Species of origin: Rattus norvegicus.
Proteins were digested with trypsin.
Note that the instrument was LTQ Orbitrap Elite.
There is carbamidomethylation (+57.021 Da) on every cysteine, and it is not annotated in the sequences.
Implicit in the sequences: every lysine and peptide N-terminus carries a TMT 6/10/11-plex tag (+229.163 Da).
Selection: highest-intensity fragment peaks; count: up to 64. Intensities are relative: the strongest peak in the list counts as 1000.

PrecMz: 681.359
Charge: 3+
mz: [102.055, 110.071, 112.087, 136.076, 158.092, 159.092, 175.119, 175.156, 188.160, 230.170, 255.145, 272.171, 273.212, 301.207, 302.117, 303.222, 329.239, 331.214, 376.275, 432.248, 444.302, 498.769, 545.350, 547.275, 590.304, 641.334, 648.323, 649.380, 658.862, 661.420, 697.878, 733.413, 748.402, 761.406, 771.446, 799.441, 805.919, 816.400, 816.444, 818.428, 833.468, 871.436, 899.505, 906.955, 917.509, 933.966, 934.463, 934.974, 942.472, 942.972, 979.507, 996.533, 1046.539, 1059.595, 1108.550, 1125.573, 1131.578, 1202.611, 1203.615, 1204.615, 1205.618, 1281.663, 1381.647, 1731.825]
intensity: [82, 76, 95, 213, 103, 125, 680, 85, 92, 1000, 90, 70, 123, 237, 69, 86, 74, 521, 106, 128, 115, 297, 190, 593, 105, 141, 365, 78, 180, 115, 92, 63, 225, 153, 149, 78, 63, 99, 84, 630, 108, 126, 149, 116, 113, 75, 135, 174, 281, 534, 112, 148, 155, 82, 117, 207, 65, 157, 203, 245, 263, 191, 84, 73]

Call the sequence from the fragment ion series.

The precursor, m/z 681.359 with charge state 3+, has neutral mass 2041.055 Da.

y series (read from the C-terminus; start 19.018, water plus a proton):
y1 175.119: +156.101 = R
y3 661.420: +486.301 = perhaps E + K(+229.16) (order unknown)
y5 833.468: +172.048 = perhaps D + G (order unknown)
y6 996.533: +163.065 = Y
y7 1125.573: +129.040 = E
y 1281.663: +156.090 = perhaps R, or G + V (order unknown)
The gap from the last y ion to the whole peptide (MH+) is 760.40, which corresponds to residues not identified by this step

b fragments, read from the N-terminus, starting with one proton (1.007):
b1 301.207: +300.200 = A with the terminal +229.16
b2 432.248: +131.041 = M
b3 547.275: +115.027 = D
b4 648.323: +101.048 = T
b5 761.406: +113.083 = L/I
b6 818.428: +57.022 = G
b8 1046.539: +228.111 = perhaps D + L/I, or E + V, or M + P (order unknown)
b 1381.647: +335.108 = residues not identified by this step
MH+ - H2O - last b ion: 642.40 = residues not identified by this step

The complement of y 1125.573 lies 99.07 from b 818.428: V

From these steps alone: AMDTLGVEY[172.048][486.301]R. Mass does not tell L from I, so L stands for either.

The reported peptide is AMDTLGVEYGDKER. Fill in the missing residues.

Gap 172.048 -> GD (172.048)
Gap 486.301 -> K[TMT6plex]E (486.300)
Total: 2041.056 Da calculated, 2041.055 Da from the precursor.

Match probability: 0.99
Annotated peaks:
* 102.055 = imm(E)
* 112.087 = imm(R-NH3)
* 136.076 = imm(Y)
* 158.092 = y1-NH3
* 175.119 = y1
* 230.170 = tag ion
* 273.212 = a1
* 301.207 = b1
* 331.214 = y3++
* 432.248 = b2
* 498.769 = y6++
* 547.275 = b3
* 641.334 = y9++
* 648.323 = b4
* 661.420 = y3
* 697.878 = y10++
* 733.413 = a5
* 748.402 = y11++
* 761.406 = b5
* 805.919 = y12++
* 816.444 = y5-NH3
* 818.428 = b6
* 833.468 = y5
* 871.436 = y13++
* 979.507 = y6-NH3
* 996.533 = y6
* 1046.539 = b8
* 1108.550 = y7-NH3
* 1125.573 = y7
* 1281.663 = y9
* 1381.647 = b11